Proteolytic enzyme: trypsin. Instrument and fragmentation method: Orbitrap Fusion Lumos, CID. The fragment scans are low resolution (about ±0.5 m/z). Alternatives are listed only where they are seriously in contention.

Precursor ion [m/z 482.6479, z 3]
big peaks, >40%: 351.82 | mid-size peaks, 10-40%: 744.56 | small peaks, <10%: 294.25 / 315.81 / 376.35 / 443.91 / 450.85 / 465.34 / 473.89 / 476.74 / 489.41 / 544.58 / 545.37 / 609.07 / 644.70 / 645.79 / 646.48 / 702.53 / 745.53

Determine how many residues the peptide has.
Residues: 7.

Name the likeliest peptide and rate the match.
(+229.16)-K(+229.16)DPSALK(+229.16) 99%

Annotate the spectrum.
* 351.82 = b2++
* 744.56 = y5+
* 745.53 = y5+ isotope

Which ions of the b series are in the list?
b2.

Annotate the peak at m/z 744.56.
The ion observed at m/z 744.56 is y5+. It represents the last 5 residues (PSALK), charge 1+.

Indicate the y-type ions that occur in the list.
y5.

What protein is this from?
rRNA-processing protein FCF1 homolog (FCF1, Q9Y324), residues 38 to 44.